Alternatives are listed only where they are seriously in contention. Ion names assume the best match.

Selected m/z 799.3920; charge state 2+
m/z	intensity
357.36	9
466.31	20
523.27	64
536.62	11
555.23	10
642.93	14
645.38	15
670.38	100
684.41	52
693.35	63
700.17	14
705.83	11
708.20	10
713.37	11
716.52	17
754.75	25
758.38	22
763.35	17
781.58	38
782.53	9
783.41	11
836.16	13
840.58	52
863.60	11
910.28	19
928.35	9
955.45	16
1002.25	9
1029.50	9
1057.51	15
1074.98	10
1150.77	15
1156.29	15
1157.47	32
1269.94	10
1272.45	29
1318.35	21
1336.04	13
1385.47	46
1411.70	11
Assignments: 466.31: y4+, 523.27: y5+, 670.38: y6+, 783.41: y7+, 840.58: y8+, 955.45: y9+, 1157.47: y11+, 1272.45: y12+, 1385.47: y13+, 693.35: y13++, 758.38: b7+, 928.35: b9+, 684.41: y13-H2O++, 1057.51: b10-H2O+
Shortlist:
#1 IVLDSDDGLFGGFSR | 99%
Share of listed intensity explained: 59%
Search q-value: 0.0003

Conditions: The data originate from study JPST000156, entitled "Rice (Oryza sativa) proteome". Sample from Oryza sativa. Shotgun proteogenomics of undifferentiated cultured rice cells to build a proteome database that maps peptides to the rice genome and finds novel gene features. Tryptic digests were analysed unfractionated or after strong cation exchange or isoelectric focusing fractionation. Conditions of this sample: material: undifferentiated cultured cells; extract: tryptic digest; fraction: IEF fraction 1. Peptides were produced with trypsin as the protease. Data were collected on LTQ Orbitrap. Fragment m/z values are accurate only to about 0.5.